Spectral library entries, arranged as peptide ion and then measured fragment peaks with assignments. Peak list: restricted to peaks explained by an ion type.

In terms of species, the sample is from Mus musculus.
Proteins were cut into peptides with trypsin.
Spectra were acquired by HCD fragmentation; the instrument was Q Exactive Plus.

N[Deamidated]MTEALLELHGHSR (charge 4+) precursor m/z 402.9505
158.092 181 y1-NH3
175.119 999 y1
219.079 346 a2
247.075 155 b2
297.147 271 y5^2+
302.135 140 internal TEA
330.113 122 b3-H2O
348.121 84 b3
353.689 98 y6^2+
399.209 140 y3
409.207 128 y7-H2O^2+
418.212 86 y7^2+
456.230 778 y4
459.154 109 b4-H2O
474.752 163 y8^2+
530.191 110 b5-H2O
593.289 433 y5
706.375 212 y6
835.418 96 y7
Match probability: 98%

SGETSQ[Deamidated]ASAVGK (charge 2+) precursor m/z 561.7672
84.045 213 imm E-H2O
84.081 999 imm K-NH3
102.055 370 imm E
117.066 109 a2
129.102 838 y1-H2O
130.086 321 y1-NH3
145.061 331 b2
147.113 728 y1
204.134 339 y2
258.145 149 y6-NH3^2+
274.104 246 b3
303.203 166 y3
374.242 98 y4
461.273 120 y5
532.311 266 y6
661.346 304 y7
748.383 348 y8
849.423 457 y9
Match probability: 99%